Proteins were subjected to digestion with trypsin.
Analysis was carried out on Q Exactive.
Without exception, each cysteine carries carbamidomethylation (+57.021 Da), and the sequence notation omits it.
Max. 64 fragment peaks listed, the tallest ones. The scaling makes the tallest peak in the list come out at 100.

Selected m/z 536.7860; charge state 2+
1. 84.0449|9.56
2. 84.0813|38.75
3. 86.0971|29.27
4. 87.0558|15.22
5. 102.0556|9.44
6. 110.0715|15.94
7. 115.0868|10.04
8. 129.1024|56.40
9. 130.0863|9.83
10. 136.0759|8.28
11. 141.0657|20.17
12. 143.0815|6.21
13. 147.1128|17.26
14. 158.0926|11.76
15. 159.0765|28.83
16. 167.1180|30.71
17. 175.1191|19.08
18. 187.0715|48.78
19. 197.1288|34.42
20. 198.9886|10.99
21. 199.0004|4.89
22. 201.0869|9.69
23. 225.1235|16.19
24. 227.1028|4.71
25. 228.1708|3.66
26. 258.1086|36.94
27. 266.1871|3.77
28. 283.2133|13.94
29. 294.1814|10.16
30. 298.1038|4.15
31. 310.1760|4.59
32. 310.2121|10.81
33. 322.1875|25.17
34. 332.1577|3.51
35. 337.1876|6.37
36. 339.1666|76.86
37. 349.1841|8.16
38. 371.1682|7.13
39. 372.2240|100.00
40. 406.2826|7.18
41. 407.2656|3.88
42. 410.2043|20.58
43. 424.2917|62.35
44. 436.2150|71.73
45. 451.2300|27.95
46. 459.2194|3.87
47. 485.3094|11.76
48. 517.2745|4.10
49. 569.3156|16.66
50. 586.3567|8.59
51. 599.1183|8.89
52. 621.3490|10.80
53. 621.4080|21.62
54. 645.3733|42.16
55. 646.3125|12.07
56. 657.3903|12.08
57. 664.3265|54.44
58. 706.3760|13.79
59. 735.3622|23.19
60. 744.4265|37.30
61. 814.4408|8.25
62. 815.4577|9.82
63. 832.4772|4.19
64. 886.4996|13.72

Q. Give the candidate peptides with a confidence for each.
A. GEAASATLPQK, near certain, 99%

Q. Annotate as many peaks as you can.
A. 84.0449 [imm(E-H2O)] | 84.0813 [imm(K-NH3)] | 86.0971 [imm(L/I)] | 102.0556 [imm(E)] | 129.1024 [y1-H2O] | 130.0863 [y1-NH3] | 147.1128 [y1] | 159.0765 [a2] | 187.0715 [b2] | 258.1086 [b3] | 372.2240 [y3] | 485.3094 [y4] | 586.3567 [y5] | 657.3903 [y6] | 744.4265 [y7] | 815.4577 [y8] | 886.4996 [y9]

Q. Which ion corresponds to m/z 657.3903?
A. The annotation at m/z 657.3903 is y6, which stands for the last 6 residues (ATLPQK), charge 1+.